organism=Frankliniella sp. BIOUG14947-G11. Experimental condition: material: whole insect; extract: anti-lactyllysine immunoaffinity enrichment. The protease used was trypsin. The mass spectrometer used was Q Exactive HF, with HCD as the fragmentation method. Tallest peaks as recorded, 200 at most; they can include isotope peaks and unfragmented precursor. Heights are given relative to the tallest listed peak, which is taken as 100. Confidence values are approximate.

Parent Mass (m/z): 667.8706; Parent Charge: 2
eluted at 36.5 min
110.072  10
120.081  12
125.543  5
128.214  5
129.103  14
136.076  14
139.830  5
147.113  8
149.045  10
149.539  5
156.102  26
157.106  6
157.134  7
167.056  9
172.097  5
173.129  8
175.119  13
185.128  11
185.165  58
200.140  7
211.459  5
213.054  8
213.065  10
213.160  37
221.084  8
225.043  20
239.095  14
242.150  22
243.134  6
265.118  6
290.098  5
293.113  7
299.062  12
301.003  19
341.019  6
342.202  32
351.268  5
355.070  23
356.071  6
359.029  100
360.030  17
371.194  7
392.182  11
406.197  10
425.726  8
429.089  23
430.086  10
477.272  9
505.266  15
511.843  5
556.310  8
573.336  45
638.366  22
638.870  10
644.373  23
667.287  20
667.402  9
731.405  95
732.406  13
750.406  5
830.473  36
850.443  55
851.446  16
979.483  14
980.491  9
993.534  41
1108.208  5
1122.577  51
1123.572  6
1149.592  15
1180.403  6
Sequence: VIEYVSAPTK[Lactyl]R - fairly confident
Chemical formula: C60H99N15O19; Theoretical neutral mass: 1333.7242 Da; Intensity explained: 45%; Bond coverage: 7 of 10; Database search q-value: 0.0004; From protein: Translation initiation factor IF-2-like (LOC113217886, A0A6J1TJQ7); Residues: 148-158; Precursor neutral mass: 1333.727 Da
Fragment assignments: 731.405 is y6+ | 185.165 is a2+ | 1122.577 is y9+ | 573.336 is y4+ | 993.534 is y8+ | 213.160 is b2+ | 830.473 is y7+ | 342.202 is b3+ | 644.373 is y5+ | 505.266 is b4+ | 136.076 is immonium Y | 732.406 is y6+ M+1 | 175.119 is y1+ | 392.182 is int EYV | 406.197 is int IEY | 477.272 is a4+ | 556.310 is y4-NH3+ | 293.113 is int EY | 243.134 is int IE | 265.118 is int EY-CO | 1123.572 is y9+ M+1